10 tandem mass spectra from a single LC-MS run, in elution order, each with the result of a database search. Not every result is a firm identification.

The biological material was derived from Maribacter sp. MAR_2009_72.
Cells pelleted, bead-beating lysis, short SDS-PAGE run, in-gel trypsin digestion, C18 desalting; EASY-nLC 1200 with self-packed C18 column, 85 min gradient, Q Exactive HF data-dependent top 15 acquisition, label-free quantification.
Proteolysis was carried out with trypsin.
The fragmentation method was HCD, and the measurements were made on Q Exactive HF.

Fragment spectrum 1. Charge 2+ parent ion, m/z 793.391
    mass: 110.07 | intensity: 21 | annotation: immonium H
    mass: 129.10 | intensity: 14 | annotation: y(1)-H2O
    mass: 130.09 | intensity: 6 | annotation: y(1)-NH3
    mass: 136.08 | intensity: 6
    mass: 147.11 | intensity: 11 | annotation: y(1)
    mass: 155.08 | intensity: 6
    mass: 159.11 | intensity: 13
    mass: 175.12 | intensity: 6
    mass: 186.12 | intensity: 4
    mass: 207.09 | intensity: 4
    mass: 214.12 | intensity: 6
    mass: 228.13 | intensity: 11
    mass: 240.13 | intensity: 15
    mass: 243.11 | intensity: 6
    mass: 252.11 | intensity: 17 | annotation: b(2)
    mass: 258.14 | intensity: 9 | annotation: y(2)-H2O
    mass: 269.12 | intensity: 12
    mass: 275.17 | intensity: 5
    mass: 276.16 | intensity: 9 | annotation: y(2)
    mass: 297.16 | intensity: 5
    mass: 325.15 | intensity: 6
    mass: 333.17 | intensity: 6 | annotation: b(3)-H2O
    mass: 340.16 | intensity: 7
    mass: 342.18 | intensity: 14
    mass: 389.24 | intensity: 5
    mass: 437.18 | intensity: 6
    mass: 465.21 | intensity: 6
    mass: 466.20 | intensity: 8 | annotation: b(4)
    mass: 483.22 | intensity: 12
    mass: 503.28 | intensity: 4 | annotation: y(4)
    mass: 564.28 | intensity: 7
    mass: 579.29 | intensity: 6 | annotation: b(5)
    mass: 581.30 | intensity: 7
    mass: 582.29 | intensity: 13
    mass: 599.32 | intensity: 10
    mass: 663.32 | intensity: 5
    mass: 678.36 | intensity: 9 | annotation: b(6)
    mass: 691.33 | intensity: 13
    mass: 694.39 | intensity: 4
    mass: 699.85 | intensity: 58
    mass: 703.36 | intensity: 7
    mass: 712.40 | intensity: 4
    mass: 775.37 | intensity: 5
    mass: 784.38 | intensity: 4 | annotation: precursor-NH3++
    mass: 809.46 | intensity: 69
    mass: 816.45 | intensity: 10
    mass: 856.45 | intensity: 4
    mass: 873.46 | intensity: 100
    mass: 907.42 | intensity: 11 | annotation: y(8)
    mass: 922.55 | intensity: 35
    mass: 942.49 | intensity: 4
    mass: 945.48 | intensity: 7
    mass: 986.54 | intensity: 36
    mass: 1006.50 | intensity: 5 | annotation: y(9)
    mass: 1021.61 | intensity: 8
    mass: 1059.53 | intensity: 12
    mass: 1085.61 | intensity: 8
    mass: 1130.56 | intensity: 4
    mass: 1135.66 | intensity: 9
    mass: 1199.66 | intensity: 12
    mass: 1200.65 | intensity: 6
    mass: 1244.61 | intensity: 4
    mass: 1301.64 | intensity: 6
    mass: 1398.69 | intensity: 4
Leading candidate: HNVDLVGTMDLNEK isolated at M+1 - 0.99
Mods: none; Matched intensity: 18%; Bonds covered: 7 of 13; Measured neutral mass: 1584.767 Da (M+1 peak)

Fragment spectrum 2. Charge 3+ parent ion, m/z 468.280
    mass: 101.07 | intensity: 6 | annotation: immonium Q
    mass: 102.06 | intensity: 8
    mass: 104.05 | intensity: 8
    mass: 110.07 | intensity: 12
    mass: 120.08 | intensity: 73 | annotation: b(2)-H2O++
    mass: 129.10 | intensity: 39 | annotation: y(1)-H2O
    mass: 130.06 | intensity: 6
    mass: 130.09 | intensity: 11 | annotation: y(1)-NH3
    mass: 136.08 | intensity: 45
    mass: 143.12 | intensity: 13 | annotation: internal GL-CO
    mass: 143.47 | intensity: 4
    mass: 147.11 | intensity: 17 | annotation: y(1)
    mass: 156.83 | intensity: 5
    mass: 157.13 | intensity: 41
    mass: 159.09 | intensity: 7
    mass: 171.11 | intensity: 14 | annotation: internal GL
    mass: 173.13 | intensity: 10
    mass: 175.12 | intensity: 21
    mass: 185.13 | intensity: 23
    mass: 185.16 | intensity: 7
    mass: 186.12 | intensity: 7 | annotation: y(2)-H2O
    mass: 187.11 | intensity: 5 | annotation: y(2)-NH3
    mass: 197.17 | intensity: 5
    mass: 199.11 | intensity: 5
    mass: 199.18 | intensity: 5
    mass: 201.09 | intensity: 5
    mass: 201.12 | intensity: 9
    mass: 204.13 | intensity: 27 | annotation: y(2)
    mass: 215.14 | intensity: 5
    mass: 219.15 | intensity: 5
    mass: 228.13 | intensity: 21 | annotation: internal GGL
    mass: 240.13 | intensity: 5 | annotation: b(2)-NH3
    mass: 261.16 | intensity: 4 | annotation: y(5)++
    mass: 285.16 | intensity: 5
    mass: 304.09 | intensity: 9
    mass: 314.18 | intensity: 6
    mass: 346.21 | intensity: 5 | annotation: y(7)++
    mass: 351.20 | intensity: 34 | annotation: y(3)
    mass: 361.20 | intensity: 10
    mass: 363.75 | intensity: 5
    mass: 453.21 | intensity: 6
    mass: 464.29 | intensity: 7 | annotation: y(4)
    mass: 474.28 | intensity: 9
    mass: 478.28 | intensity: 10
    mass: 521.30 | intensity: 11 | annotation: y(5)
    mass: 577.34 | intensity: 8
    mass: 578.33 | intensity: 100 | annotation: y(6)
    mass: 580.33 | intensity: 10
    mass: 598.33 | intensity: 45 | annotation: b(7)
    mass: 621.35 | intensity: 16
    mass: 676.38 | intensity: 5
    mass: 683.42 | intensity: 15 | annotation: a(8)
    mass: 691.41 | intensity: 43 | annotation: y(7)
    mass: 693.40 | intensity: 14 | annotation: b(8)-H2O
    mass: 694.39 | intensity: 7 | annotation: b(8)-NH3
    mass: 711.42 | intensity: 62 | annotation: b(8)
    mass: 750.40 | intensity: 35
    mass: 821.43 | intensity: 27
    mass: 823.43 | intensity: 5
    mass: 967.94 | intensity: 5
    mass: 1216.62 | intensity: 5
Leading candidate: KQGGLGGLLGGLFGK isolated at M+1 - 0.99
Mods: none; Matched intensity: 58%; Bonds covered: 8 of 14; Measured neutral mass: 1401.818 Da (M+1 peak)

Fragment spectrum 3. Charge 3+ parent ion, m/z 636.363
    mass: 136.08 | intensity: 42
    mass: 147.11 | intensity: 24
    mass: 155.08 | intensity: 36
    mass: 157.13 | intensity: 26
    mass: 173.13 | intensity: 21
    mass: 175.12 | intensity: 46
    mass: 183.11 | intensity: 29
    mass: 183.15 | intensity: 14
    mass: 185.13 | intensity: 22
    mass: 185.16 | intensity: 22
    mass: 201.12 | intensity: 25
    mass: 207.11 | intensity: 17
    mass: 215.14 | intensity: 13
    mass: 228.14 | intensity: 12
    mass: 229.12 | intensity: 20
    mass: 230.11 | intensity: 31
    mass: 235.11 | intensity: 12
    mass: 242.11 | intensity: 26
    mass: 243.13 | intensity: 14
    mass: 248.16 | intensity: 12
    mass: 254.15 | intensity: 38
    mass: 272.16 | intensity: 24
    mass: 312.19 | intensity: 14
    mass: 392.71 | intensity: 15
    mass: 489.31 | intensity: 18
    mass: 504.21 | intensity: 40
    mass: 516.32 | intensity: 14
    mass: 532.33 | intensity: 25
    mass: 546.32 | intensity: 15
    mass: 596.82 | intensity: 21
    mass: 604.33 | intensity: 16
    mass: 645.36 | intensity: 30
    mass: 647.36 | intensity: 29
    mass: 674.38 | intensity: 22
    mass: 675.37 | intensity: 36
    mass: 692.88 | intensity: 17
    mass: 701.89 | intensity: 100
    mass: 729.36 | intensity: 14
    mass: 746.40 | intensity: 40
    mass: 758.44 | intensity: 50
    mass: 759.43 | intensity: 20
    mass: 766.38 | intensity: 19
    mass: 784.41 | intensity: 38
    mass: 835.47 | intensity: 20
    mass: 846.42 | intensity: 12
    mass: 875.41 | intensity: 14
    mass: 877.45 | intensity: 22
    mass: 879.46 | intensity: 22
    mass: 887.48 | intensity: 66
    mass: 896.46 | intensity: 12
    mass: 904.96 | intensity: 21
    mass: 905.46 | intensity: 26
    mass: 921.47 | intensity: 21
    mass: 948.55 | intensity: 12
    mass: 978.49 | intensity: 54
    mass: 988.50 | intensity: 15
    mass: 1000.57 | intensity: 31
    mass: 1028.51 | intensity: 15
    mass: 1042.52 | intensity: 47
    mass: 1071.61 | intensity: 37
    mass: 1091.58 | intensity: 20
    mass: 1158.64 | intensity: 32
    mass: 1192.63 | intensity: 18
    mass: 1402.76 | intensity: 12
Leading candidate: no confident match
Measured neutral mass: 1906.067 Da

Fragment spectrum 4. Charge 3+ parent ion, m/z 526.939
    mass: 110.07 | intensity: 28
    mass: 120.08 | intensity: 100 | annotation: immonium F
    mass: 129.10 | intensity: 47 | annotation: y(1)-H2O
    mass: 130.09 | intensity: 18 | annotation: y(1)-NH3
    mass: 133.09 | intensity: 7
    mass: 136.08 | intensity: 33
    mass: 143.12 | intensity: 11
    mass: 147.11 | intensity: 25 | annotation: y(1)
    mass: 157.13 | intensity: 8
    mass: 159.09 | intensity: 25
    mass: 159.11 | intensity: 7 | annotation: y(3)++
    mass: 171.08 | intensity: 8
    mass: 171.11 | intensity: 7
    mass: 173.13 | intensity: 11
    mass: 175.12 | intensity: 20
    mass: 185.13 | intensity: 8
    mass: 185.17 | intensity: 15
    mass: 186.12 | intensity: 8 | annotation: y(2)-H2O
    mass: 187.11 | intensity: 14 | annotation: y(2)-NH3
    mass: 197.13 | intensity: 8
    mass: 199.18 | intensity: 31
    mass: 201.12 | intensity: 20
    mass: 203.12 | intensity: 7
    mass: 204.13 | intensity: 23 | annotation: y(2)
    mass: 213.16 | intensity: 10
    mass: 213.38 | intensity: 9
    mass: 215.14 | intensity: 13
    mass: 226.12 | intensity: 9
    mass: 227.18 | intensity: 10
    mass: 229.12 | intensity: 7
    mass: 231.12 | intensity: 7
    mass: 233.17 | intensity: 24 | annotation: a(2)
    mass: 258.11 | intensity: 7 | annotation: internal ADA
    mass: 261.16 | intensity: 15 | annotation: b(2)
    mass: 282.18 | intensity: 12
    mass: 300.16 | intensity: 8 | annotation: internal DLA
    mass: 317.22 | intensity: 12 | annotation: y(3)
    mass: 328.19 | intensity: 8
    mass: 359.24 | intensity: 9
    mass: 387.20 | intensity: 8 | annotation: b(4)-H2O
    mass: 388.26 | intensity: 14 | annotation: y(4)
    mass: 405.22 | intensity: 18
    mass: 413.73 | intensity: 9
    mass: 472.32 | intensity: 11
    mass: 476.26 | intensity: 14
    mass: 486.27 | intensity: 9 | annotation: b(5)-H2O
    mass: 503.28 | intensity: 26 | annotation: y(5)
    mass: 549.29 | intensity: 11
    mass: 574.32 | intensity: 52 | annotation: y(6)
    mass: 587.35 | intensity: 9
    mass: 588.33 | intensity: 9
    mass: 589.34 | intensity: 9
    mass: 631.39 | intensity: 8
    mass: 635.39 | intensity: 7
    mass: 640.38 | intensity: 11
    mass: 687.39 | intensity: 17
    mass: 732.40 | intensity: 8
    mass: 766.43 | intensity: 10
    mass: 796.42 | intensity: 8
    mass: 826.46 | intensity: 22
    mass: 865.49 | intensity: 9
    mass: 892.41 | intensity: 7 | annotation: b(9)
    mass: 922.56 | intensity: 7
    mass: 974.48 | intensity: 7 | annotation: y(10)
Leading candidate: LFGSVTN(+0.98)GDLADALGK - 0.90
Mods: deamidation on N7; Matched intensity: 45%; Bonds covered: 9 of 15; Measured neutral mass: 1577.795 Da

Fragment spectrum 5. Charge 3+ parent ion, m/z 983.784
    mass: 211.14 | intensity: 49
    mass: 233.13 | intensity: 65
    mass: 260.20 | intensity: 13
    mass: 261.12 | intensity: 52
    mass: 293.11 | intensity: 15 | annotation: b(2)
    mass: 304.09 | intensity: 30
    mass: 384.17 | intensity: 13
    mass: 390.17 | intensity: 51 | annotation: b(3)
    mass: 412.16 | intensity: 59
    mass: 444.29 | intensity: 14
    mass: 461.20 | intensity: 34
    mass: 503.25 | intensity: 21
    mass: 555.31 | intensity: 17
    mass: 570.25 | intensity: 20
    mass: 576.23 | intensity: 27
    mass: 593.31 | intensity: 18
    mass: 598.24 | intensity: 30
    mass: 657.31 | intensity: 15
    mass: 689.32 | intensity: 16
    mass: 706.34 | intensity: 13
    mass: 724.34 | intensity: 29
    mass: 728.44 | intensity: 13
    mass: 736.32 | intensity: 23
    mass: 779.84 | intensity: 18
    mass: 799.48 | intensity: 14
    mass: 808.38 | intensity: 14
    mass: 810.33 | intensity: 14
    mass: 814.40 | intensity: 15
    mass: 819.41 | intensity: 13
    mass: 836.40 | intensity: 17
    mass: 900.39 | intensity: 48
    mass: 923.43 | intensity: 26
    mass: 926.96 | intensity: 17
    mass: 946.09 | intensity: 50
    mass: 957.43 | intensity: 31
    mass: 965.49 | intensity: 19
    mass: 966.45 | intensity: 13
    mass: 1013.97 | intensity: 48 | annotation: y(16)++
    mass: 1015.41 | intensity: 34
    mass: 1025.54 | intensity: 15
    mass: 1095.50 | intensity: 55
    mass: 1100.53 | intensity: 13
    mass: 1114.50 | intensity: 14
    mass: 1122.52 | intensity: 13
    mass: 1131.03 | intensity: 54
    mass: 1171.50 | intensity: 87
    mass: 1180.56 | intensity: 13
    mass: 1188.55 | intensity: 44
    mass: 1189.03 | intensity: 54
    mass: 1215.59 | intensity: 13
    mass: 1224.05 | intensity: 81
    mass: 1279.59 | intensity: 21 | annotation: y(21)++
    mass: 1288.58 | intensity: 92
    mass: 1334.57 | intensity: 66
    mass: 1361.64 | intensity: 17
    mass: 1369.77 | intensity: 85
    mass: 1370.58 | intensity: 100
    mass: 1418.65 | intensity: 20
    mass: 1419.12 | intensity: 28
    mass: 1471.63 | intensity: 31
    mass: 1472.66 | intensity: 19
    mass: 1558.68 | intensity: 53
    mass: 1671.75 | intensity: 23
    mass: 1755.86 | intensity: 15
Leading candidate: EYPETMLGFYFEGEYYEQLGEPKK isolated at M+2 - 0.30; something unlisted - 0.70
Measured neutral mass: 2948.330 Da (M+2 peak)

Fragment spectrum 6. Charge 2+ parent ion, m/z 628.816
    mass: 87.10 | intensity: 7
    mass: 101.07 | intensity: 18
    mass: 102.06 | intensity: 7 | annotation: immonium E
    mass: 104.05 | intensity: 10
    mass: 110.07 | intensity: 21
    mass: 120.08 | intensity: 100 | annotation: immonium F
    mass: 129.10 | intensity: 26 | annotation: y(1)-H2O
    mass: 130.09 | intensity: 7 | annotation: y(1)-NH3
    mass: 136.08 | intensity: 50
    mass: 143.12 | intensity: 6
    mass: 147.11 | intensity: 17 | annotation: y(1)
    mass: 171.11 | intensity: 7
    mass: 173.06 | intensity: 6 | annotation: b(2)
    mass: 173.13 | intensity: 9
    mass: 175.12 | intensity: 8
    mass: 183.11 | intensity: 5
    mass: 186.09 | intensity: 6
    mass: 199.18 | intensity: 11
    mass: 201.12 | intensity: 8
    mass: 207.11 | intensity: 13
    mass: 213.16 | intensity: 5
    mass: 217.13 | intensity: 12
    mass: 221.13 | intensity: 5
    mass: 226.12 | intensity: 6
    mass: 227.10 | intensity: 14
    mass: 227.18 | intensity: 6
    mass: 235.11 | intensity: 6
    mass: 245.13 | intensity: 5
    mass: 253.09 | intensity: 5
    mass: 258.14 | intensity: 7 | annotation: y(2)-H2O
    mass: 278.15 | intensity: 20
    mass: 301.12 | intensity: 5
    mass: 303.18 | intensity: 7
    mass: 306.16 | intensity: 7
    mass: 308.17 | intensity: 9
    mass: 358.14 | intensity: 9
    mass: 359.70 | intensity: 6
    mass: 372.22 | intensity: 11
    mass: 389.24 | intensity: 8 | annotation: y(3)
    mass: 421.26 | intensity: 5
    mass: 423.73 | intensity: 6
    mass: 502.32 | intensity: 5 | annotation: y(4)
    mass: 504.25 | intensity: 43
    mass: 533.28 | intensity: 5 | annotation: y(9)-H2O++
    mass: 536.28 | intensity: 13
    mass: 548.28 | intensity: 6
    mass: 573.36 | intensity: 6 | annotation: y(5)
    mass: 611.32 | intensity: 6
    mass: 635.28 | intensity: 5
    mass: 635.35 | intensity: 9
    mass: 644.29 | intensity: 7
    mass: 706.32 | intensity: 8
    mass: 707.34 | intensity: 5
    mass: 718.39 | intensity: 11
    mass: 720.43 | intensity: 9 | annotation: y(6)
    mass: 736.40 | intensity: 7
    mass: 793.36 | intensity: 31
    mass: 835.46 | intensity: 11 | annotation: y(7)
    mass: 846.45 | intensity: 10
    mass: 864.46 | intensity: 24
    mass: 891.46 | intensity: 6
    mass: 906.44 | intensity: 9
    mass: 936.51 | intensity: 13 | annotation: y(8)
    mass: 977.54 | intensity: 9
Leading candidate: DGFTDFALLEK isolated at M+1 - 0.99
Mods: none; Matched intensity: 30%; Bonds covered: 8 of 10; Measured neutral mass: 1255.617 Da (M+1 peak)

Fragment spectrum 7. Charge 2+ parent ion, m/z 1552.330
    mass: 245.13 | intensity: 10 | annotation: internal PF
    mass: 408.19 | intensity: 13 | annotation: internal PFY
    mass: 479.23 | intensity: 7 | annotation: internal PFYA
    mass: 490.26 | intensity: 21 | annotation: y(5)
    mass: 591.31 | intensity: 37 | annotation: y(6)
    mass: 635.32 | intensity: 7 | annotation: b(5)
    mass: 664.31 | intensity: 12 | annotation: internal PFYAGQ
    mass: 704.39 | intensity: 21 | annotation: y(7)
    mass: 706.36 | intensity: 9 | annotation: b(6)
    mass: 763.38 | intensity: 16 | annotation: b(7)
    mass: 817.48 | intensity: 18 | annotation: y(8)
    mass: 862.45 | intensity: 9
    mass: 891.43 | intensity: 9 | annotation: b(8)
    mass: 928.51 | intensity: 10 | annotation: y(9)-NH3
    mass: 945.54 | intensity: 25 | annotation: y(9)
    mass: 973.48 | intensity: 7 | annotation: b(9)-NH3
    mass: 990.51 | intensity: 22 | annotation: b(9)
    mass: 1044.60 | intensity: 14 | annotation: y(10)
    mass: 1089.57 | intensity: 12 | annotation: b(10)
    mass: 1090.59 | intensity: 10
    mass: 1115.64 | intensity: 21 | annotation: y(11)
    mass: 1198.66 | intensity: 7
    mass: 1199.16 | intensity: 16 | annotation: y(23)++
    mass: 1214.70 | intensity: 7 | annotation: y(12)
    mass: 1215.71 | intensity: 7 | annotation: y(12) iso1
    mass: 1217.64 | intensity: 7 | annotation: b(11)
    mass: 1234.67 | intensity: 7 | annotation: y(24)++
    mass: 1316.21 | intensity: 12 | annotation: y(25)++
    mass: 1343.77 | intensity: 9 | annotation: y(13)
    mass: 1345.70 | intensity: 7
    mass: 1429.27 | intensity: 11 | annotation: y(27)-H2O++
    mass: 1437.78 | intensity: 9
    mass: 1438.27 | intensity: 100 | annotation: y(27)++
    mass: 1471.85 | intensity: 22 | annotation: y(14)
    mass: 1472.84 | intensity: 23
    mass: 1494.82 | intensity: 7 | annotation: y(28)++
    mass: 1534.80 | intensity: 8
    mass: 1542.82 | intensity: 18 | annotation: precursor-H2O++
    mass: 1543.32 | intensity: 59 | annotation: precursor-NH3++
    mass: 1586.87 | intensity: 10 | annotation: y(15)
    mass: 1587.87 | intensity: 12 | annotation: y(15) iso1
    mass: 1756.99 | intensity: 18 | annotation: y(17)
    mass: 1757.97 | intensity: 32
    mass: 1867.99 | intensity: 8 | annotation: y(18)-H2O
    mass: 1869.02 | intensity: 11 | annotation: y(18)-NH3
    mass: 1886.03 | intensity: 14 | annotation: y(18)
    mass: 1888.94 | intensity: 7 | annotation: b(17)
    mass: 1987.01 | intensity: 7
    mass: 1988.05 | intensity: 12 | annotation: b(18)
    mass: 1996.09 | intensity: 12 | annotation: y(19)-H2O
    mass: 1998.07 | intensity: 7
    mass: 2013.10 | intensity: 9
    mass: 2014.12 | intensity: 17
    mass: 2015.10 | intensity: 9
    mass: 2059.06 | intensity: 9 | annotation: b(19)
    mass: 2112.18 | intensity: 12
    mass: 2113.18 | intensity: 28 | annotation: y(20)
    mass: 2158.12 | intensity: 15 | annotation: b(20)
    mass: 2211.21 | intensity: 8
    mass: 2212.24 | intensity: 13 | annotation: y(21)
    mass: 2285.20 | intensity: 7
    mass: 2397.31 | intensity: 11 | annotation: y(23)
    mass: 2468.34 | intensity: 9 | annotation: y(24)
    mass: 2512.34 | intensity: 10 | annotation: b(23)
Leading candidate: NLPFYAGQVVQQ(+0.98)GLDKEVAVQLLTGNTAK isolated at M+1 - 0.90
Mods: deamidation on Q12; Matched intensity: 81%; Bonds covered: 22 of 28; Measured neutral mass: 3102.645 Da (M+1 peak)

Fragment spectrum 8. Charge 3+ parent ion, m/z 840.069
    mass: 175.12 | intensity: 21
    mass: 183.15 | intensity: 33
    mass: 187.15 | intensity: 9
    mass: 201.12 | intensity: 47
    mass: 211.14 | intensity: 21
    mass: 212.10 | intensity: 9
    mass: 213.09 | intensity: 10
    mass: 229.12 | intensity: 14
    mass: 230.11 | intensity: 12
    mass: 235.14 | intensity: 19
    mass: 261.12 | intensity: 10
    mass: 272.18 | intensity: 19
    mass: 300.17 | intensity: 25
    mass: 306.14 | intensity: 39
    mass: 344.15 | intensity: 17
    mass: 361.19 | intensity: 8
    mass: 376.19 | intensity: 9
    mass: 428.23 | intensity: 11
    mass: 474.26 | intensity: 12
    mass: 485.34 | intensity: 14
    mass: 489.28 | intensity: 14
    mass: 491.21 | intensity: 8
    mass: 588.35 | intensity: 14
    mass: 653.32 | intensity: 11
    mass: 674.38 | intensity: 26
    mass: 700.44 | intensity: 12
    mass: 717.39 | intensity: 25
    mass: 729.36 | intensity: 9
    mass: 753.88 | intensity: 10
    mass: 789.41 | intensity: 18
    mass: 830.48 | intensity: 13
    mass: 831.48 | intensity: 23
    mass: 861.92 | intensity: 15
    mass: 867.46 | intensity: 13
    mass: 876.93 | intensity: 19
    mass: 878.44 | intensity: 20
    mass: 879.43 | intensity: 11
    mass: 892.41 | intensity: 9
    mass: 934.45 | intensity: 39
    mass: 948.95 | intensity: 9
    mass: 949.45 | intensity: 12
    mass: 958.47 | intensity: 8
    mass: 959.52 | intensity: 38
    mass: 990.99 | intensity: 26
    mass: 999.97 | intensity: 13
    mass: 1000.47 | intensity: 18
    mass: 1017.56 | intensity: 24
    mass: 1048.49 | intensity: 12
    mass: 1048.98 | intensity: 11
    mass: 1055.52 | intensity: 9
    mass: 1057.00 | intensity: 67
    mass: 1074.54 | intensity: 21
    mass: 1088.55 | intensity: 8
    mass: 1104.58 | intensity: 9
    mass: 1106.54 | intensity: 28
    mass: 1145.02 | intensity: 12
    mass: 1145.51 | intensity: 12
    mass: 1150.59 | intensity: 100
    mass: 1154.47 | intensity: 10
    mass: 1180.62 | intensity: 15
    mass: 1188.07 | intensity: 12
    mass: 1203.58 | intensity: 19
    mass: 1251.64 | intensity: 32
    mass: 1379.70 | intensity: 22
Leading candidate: not identified
Measured neutral mass: 2517.185 Da

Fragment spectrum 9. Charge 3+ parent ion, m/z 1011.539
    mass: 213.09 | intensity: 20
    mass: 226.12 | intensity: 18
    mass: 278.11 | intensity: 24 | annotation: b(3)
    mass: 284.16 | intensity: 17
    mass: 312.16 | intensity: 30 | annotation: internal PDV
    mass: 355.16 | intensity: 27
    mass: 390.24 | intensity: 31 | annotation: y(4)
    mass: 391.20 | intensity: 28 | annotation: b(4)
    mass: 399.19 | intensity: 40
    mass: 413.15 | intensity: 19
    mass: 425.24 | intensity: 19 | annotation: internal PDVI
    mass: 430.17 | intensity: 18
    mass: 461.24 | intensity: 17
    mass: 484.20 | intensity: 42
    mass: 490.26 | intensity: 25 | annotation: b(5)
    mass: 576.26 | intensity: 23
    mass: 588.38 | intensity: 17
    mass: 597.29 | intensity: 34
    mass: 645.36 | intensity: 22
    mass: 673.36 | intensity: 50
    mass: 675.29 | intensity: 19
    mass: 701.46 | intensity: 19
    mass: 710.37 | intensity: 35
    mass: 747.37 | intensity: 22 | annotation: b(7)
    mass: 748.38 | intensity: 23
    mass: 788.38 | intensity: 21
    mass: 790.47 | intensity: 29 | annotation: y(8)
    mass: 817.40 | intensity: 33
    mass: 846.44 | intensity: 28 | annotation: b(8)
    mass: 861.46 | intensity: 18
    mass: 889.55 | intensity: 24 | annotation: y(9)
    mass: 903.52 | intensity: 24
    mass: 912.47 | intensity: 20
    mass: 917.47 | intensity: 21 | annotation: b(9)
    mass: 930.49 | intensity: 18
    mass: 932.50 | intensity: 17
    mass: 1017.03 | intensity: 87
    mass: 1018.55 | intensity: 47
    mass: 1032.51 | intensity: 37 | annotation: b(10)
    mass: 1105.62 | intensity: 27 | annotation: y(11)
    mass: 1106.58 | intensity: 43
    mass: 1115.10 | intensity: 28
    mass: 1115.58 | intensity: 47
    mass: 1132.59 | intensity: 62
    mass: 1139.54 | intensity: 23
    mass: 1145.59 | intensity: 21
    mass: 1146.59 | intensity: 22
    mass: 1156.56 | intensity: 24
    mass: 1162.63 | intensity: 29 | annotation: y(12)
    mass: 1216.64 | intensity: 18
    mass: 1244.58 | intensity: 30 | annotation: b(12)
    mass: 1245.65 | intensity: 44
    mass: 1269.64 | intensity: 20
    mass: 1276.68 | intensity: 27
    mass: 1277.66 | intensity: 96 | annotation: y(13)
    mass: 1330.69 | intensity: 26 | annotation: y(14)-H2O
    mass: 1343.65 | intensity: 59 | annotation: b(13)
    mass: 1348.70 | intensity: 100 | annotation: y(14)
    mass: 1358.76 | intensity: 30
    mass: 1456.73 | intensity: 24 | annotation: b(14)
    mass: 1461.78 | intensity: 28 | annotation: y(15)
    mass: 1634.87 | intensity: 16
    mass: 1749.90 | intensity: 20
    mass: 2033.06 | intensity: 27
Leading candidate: GGYLVQEVADPDVILIAN(+0.98)GSEVSTLVAATK isolated at M+2 - 0.90
Mods: deamidation on N18; Matched intensity: 38%; Bonds covered: 18 of 29; Measured neutral mass: 3031.595 Da (M+2 peak)

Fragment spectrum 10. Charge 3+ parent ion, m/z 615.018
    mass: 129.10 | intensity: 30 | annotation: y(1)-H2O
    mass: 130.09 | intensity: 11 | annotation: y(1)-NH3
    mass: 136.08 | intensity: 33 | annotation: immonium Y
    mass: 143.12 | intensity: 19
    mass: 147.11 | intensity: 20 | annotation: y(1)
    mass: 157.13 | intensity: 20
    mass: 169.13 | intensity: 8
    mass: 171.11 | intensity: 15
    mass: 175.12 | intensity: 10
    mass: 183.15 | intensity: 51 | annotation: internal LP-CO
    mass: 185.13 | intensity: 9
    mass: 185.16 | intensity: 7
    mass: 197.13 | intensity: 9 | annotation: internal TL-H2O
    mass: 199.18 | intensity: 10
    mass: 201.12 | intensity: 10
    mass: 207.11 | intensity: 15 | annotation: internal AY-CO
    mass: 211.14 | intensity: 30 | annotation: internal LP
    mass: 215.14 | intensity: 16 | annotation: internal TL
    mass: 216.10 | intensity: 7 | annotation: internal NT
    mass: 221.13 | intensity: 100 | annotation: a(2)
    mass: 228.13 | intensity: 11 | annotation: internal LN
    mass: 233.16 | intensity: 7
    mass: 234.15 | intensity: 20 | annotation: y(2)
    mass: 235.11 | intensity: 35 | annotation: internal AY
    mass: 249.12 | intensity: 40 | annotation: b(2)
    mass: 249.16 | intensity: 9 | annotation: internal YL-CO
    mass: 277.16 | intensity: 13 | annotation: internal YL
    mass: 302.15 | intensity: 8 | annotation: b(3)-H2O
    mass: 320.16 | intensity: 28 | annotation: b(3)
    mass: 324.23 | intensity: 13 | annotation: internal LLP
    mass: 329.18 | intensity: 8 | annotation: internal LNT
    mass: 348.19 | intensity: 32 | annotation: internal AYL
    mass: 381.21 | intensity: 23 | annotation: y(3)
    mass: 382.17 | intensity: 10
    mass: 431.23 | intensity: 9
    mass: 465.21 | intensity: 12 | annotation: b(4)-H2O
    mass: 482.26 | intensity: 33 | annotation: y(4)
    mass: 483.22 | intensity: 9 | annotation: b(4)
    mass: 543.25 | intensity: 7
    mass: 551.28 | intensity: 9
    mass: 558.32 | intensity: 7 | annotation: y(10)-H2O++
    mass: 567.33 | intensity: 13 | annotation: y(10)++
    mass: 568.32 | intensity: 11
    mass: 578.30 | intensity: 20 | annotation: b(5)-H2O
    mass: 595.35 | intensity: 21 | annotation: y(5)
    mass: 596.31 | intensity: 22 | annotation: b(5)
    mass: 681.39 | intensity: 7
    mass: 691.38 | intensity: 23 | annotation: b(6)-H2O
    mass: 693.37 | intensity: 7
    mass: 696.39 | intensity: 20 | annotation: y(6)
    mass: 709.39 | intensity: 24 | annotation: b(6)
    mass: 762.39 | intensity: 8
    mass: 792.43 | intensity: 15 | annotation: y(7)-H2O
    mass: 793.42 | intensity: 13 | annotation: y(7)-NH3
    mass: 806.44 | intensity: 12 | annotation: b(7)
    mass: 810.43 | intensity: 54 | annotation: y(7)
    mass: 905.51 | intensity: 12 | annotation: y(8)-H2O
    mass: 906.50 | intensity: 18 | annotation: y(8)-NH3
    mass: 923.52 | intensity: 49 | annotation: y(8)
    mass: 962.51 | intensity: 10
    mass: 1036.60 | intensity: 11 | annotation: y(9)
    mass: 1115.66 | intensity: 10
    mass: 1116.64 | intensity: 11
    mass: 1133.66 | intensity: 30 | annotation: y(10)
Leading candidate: TFAYLLPILNTLTFSK isolated at M+1 - 0.99
Mods: none; Matched intensity: 82%; Bonds covered: 14 of 15; Measured neutral mass: 1842.032 Da (M+1 peak)